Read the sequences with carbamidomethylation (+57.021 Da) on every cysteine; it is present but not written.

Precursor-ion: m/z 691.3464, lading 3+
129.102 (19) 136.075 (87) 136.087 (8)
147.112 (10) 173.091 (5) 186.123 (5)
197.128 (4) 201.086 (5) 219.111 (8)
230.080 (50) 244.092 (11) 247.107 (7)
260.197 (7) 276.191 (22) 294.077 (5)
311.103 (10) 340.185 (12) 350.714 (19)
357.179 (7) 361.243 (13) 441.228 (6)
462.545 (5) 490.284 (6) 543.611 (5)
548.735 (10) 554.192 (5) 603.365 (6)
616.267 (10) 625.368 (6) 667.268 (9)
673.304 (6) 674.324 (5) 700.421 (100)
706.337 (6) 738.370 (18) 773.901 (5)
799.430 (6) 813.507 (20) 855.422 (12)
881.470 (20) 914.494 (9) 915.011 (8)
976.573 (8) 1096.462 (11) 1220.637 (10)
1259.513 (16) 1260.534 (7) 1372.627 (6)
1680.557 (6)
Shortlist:
  YM[Oxidation]DQLGKDEYLPLETLK (confidence 99%)
Formula: C93H146N20O31S; Error: -0.5 ppm; Neutral mass: 2071.017 Da
Marked peaks: 129.102 y1-H2O | 136.075 Y immonium | 147.112 y1 | 186.123 int. GK | 244.092 int. DQ | 247.107 b2-CH4SO | 260.197 y2 | 311.103 b2 | 340.185 int. PLE | 350.714 y6++ | 361.243 y3 | 490.284 y4 | 548.735 b9++ | 554.192 b4 | 603.365 y5 | 667.268 b5 | 700.421 y6 | 813.507 y7 | 881.470 y15++ | 976.573 y8 | 1096.462 b9 | 1220.637 y10 | 1259.513 b10 | 1372.627 b11

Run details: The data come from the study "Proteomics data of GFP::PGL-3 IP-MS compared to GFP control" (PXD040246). Source organism: Caenorhabditis elegans. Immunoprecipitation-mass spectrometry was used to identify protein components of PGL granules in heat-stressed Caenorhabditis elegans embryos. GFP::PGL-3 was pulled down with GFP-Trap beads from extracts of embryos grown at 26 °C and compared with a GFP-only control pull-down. Sample conditions: material: embryos; treatment: heat stress (26 °C); extract: GFP-Trap immunoprecipitation. Proteolysis: trypsin. Instrument: Orbitrap Exploris 480, HCD.